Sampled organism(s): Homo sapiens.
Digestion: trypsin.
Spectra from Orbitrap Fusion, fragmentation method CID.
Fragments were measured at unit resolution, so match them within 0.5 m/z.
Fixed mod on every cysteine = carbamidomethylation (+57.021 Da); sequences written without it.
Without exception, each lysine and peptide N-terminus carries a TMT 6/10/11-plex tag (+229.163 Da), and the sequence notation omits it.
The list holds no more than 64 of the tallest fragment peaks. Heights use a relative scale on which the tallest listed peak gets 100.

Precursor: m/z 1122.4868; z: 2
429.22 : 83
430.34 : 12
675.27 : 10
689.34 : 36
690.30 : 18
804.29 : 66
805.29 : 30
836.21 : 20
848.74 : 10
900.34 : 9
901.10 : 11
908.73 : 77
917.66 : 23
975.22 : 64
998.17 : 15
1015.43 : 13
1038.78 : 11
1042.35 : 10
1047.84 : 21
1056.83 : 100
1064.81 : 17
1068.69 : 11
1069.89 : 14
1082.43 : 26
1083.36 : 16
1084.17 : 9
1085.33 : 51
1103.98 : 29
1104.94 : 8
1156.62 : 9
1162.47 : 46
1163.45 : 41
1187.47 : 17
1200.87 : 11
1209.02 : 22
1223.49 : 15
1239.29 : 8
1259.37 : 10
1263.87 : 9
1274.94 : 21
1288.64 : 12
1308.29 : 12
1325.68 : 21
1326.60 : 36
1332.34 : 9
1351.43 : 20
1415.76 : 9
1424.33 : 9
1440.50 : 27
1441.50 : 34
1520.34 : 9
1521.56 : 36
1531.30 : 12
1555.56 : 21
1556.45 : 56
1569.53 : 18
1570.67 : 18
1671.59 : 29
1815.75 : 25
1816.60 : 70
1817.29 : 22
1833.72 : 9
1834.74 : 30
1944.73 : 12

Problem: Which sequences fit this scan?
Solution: AQPYDPNFYDETYDYGG - 0.99

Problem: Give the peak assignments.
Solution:
m/z 429.22: b2
m/z 430.34: b2+i
m/z 675.27: y6
m/z 689.34: b4
m/z 690.30: b4+i
m/z 804.29: y7
m/z 805.29: y7+i
m/z 1015.43: b7
m/z 1082.43: y9
m/z 1083.36: y9+i
m/z 1162.47: b8
m/z 1163.45: b8+i
m/z 1325.68: b9
m/z 1440.50: y12
m/z 1555.56: y13
m/z 1569.53: b11
m/z 1570.67: b11+i
m/z 1815.75: y15 or b13-H2O
m/z 1833.72: b13

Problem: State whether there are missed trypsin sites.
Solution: Zero.